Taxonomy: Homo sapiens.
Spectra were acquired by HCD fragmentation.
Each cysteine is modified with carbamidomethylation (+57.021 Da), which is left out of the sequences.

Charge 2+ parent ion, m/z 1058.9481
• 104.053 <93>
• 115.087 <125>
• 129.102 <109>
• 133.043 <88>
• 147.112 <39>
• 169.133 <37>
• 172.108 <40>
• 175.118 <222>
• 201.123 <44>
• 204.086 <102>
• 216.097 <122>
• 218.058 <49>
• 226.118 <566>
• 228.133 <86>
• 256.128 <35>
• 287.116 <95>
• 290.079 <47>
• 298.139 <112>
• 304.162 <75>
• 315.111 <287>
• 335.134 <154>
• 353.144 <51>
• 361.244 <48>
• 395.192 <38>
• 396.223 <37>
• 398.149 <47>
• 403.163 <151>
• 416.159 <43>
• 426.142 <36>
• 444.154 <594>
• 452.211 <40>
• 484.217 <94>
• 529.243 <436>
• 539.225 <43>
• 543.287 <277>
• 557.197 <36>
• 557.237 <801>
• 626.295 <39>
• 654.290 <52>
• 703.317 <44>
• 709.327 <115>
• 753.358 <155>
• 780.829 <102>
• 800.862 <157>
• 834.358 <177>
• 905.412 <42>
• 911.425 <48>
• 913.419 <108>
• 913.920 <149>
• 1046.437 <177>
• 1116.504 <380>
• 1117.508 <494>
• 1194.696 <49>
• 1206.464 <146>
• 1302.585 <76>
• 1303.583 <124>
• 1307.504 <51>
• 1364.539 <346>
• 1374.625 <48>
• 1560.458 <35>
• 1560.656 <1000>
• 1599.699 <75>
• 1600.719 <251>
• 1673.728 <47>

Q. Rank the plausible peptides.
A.
  PGCELPVGTCPDMCPAAER (confidence 99%)

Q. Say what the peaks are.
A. 104.053 -> immonium M; 133.043 -> immonium C(cam); 175.118 -> y1; 218.058 -> int GC; 287.116 -> a3; 290.079 -> int CE; 304.162 -> y2; 315.111 -> b3; 403.163 -> int CEL; 416.159 -> a4; 426.142 -> b4-H2O; 444.154 -> b4; 529.243 -> a5; 539.225 -> b5-H2O; 543.287 -> y5; 557.237 -> b5; 626.295 -> a6; 654.290 -> b6; 703.317 -> y6; 753.358 -> b7; 780.829 -> y14(2+); 834.358 -> y7; 911.425 -> b9; 1046.437 -> y9; 1206.464 -> y10; 1307.504 -> y11; 1364.539 -> y12; 1560.656 -> y14; 1673.728 -> y15